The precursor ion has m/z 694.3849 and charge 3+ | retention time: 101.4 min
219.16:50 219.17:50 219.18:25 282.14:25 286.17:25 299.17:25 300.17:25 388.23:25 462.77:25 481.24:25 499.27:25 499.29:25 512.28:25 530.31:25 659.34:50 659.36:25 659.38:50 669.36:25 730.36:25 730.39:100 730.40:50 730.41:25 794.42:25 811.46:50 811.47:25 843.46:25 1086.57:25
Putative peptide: QVAAEVAAALAENLAEAAAAAR
Confidence in the match: 0.90
Mods: none; Formula: C88H149N27O31; Error: +20.0 ppm; Explained intensity: 44%; Backbone bonds with an ion: 8 of 21; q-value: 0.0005; From protein: GIY-YIG domain-containing protein (CHLRE_16g671950v5, A0A2K3CVP8); Protein positions: 426-447; Organism: Chlamydomonas reinhardtii
Interpreted peaks:
mz,ion
388.23,y4
530.31,y6
659.34,y7
730.39,y8
843.46,y9
1086.57,y11
299.17,b3
669.36,b7
300.17,y3-17
282.14,b3-17
481.24,b5-18
794.42,b9-17

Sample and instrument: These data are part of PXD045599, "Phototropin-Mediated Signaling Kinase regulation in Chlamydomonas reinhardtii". The biological source of the sample is Chlamydomonas reinhardtii. The protease used was trypsin. Acquired on TripleTOF 5600.